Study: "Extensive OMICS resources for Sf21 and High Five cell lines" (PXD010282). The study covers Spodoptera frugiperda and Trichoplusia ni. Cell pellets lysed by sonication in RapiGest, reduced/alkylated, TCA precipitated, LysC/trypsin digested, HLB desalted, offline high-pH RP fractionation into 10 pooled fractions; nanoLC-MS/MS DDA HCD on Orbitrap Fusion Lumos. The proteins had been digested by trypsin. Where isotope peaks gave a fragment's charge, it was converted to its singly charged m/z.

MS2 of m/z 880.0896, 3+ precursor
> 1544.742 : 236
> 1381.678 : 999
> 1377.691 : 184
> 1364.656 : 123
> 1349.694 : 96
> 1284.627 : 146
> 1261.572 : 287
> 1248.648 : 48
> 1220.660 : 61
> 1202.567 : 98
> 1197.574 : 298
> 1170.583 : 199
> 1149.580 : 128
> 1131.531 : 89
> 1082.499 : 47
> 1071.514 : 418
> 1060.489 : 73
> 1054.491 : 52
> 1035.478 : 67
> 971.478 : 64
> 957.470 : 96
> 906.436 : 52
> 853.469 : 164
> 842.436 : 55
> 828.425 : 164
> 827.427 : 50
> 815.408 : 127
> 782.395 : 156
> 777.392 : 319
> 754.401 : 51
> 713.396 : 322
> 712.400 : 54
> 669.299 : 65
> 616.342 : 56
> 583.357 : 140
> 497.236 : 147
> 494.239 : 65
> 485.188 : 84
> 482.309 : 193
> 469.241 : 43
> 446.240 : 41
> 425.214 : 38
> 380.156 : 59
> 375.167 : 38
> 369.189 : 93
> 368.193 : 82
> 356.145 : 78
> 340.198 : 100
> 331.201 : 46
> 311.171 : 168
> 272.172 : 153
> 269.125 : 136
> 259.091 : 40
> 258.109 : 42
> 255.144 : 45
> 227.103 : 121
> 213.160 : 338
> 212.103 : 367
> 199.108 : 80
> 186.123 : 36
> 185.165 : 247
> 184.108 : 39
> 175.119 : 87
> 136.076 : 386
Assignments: y1 = 175.119; b3 = 369.189; y4 = 494.239; y6-CH4SO = 616.342; y7-CH4SO = 713.396; a6 = 754.401; y7 = 777.392; b6 = 782.395; y8-CH4SO = 842.436; y8 = 906.436; y9-CH4SO = 971.478; y9 = 1035.478; b11 = 1149.580; y11-CH4SO = 1197.574; a12 = 1220.660; b12 = 1248.648; y11 = 1261.572; a13 = 1349.694; b13 = 1377.691
Candidate sequences: {"RPDNWIVPGGGVEPEEEPSVTAM[+15.9949]R": "90%"}
Mods: oxidation on M23
Calculated monoisotopic mass: 2637.2493 Da
Bonds covered: 10 of 23
Residues whose order the peaks leave open: R1-D3, N4-I6, V7-G11, P14-E15, P18-V20, T21-M23